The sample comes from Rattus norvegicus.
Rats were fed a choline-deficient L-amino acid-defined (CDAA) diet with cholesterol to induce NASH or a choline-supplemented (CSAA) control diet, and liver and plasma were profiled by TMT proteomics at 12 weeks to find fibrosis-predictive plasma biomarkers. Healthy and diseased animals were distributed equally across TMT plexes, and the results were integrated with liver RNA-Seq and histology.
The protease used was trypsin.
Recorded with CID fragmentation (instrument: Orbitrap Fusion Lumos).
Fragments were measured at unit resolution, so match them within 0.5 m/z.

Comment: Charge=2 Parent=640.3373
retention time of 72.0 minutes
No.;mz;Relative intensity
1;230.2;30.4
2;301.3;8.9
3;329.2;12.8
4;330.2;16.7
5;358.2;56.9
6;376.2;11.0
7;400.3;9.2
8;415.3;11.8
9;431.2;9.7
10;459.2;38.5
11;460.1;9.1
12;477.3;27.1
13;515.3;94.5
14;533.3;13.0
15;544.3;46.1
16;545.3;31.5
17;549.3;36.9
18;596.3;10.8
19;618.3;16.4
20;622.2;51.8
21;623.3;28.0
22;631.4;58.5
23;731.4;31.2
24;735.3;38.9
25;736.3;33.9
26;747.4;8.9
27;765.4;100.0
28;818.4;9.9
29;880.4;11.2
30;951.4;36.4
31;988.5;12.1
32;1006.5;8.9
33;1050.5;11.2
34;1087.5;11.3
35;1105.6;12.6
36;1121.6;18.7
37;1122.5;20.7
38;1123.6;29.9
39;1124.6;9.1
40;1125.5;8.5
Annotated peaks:
- 549.3: y5
- 765.4: y7
- 880.4: y8
- 951.4: y9
- 329.2: b1
- 400.3: b2
- 515.3: b3
- 731.4: b5
- 818.4: b6
- 1006.5: b8
- 1105.6: b9
- 358.2: y3-NH3
- 747.4: y7-H2O
- 988.5: b8-H2O
- 1087.5: b9-H2O
- 301.3: a1
- 631.4: precursor-H2O^2
ID: (tmt)-VADSESSTVR (0.99)
Mass error: -1.4 ppm
Taxon: Rattus norvegicus
Neutral mass: 1278.660 Da
Termini: one end was not made by the enzyme